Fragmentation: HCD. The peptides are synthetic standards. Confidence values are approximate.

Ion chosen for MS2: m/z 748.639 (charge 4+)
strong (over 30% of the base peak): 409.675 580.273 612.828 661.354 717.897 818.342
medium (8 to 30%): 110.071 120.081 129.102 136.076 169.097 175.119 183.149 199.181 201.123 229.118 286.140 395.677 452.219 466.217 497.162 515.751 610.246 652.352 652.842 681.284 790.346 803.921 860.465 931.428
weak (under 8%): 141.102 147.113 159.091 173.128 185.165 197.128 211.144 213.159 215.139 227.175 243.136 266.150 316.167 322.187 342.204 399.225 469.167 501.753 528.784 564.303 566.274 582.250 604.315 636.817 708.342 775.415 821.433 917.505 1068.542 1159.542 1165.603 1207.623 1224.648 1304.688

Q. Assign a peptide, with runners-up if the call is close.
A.
1. DEDHIAHIVELLGDIPPAFALSGRYSR [firm]

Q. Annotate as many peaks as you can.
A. imm(H) 110.071; imm(F) 120.081; imm(Y) 136.076; int(PA-CO) 141.102; int(PA) 169.097; int(LS-CO) 173.128; y1 175.119; int(IP-CO) 183.149; int(IV-CO) 185.165; int(LL-CO) 199.181; int(LS) 201.123; int(IP) 211.144; int(IV) 213.159; int(EL-CO) 215.139; int(LL) 227.175; int(VE) 229.118; int(EL) 243.136; int(PPA) 266.150; int(LGD) 286.140; int(PAF) 316.167; int(HIA) 322.187; int(IVE) 342.204; int(LLGD) 399.225; b7++ 409.675; b8++ 466.217; a4 469.167; b4 497.162; b9++ 515.751; y9++ 528.784; y10++ 564.303; b10++ 580.273; a5 582.250; y11-NH3++ 604.315; b5 610.246; y11++ 612.828; b11++ 636.817; y12-H2O++ 652.352; y12-NH3++ 652.842; y12++ 661.354; b6 681.284; y6-NH3 708.342; y13++ 717.897; y14++ 775.415; a7 790.346; y15++ 803.921; b7 818.342; y7-NH3 821.433; y16++ 860.465; b8 931.428; b20-H2O++ 1068.542; b10 1159.542; y11-NH3 1207.623; y11 1224.648

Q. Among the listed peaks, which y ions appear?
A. y1, y9, y10, y11, y12, y13, y14, y15 and y16.

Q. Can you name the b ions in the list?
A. b4, b5, b6, b7, b8, b9, b10 and b11.

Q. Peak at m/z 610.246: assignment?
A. m/z 610.246: b5, the first 5 residues (DEDHI), charge 1+.